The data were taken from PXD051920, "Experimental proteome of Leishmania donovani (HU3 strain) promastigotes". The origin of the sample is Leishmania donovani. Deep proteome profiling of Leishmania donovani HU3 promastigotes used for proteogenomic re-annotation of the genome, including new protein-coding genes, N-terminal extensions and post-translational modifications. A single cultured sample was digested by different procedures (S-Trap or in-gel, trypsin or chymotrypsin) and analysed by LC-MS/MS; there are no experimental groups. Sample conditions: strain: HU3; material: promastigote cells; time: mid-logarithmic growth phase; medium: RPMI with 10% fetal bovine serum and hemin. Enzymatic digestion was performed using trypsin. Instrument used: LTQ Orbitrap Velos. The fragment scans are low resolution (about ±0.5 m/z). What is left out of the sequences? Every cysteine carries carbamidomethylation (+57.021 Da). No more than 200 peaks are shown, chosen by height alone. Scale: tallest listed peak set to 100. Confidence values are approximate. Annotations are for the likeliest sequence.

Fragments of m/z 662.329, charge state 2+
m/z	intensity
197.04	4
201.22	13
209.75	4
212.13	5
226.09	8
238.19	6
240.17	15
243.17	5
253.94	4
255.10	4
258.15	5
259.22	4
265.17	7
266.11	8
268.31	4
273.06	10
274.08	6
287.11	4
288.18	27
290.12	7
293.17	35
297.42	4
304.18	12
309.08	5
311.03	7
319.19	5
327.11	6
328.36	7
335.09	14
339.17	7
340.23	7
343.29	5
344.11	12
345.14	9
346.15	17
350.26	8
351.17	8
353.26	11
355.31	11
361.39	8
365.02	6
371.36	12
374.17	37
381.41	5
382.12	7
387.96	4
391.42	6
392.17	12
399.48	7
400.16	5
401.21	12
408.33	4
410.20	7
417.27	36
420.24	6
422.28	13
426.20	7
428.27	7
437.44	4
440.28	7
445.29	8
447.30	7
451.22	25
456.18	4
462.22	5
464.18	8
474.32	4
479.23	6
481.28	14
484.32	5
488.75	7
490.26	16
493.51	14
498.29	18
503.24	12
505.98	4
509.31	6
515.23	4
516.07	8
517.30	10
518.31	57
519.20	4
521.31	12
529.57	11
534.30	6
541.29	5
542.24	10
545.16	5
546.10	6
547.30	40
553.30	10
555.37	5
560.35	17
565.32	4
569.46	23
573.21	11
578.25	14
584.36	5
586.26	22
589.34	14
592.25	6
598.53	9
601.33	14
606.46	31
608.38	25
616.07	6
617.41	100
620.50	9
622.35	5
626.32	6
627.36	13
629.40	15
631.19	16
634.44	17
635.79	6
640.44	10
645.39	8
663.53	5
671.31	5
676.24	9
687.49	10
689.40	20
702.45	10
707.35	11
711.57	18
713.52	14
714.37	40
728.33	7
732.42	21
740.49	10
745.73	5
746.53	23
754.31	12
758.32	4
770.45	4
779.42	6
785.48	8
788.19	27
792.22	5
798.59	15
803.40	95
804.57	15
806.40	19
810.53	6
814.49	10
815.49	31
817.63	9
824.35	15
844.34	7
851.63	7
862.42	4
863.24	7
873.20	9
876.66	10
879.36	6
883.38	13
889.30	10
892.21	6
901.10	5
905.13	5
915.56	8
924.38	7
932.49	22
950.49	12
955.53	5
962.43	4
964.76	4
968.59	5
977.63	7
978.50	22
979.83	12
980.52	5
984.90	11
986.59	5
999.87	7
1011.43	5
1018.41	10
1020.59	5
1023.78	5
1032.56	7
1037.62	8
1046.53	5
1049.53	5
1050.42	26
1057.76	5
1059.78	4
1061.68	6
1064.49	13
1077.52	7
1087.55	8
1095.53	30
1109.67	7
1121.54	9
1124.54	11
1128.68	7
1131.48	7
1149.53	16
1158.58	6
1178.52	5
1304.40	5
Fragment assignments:
* 201.22 = a2
* 288.18 = y2
* 374.17 = b3-H2O
* 392.17 = b3
* 417.27 = y3
* 503.24 = b4-H2O
* 518.31 = y4
* 519.20 = y4 iso1
* 521.31 = b4
* 560.35 = b5-H2O
* 578.25 = b5
* 617.41 = y5
* 707.35 = b6
* 746.53 = y6
* 785.48 = y7-H2O
* 803.40 = y7
* 804.57 = y7 iso1
* 806.40 = b7
* 932.49 = y8
* 1018.41 = b9-H2O
* 1077.52 = y9-H2O
* 1095.53 = y9
* 1149.53 = b10
Top hit: EVYEGEVTELR
Probability correct: 99%
Molecular formula: C57H90N14O22; Calculated mass: 1322.6354 Da; Explained intensity: 27%; Bonds covered: 9 of 10; Neutral mass: 1322.643 Da